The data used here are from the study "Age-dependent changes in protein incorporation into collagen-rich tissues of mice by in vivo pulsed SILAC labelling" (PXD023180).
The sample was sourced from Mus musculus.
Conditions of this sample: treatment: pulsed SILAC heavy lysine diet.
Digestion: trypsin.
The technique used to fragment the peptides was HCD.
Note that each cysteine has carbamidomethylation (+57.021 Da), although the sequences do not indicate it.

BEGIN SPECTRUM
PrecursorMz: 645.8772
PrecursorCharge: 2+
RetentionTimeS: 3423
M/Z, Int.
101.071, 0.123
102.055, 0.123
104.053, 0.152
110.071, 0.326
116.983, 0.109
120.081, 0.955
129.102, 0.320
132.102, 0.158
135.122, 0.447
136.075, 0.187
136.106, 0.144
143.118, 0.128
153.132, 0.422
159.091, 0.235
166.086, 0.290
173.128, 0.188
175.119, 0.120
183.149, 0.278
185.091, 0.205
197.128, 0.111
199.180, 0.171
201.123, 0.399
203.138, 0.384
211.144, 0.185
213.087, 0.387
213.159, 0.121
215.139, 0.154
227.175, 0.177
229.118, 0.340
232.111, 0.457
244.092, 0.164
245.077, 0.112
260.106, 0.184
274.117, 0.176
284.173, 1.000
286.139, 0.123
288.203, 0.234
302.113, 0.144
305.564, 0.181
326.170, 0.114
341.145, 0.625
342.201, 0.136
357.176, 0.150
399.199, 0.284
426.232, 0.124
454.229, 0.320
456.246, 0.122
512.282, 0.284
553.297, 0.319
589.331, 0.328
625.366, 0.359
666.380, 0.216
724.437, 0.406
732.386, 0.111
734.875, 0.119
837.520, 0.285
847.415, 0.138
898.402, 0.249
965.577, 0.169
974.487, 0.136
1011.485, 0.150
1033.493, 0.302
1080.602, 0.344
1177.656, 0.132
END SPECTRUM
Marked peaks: 153.132 (y1); 284.173 (y2); 399.199 (y3); 512.282 (y4); 625.366 (y5); 724.437 (y6); 837.520 (y7); 965.577 (y8); 1080.602 (y9); 1177.656 (y10); 589.331 (y10^2); 211.144 (b2); 326.170 (b3); 454.229 (b4); 666.380 (b6); 135.122 (y1-H2O); 136.106 (y1-NH3); 183.149 (a2); 426.232 (a4); 341.145 (int(PDQ)); 342.201 (int(ILD)); 357.176 (int(DQL)); 456.246 (int(DQLV)); 553.297 (int(PDQLV)); 101.071 (Q immonium); 104.053 (M immonium)
Best match: IPDQLVILDMK[Label:13C(6)]
Chance of being right: 0.99
Runners-up: -
Formula: C52[13C]6H101N13O17S
Theoretical neutral mass: 1289.7360 Da
Source protein: Transmembrane emp24 domain-containing protein 10 (Tmed10, Q9D1D4)
Protein positions: 117-127
Precursor neutral mass: 1289.740 Da